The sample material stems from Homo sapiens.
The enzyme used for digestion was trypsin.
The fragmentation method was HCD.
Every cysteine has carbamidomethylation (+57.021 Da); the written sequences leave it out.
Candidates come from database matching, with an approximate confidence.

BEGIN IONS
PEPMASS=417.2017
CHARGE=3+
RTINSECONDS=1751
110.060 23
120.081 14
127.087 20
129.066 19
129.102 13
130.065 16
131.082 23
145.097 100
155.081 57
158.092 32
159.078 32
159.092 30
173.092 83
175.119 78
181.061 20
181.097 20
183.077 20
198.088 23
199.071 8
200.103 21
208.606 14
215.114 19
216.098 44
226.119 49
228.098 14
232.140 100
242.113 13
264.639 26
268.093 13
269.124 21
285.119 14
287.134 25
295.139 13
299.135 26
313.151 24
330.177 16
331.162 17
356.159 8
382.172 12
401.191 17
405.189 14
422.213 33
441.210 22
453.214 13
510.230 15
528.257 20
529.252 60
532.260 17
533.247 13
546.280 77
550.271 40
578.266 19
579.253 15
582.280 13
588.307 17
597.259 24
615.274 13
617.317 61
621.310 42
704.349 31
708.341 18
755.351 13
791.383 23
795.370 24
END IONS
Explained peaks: 175.12 y1 +R; 232.14 y2 +G; 546.28 y4 +QW; 617.32 y5 +A; 704.35 y6 +S; 791.38 y7 +S; 173.09 b2 +AT; 331.16 b4 +AS; 158.09 y1-NH3; 215.11 y2-NH3; 401.19 y3-NH3; 529.25 y4-NH3; 155.08 b2-H2O; 226.12 b3-H2O; 313.15 b4-H2O; 441.21 b5-H2O; 615.27 b7-H2O; 145.10 a2; 131.08 int(AS-CO); 159.08 int(AS); 198.09 int(SQ-H2O); 200.10 int(AQ); 216.10 int(SQ); 269.12 int(ASQ-H2O); 287.13 int(ASQ); 159.09 W immonium
Proposed sequence: ATASQSSAQWGR (confident)
PTMs: none | Error: -1.2 ppm | Intensity explained: 61% | Cleavages seen: 8 of 11 | Species: Homo sapiens | Precursor neutral mass: 1248.583 Da | Residues the ladder does not order: A1-T2, A3-S4, Q9-W10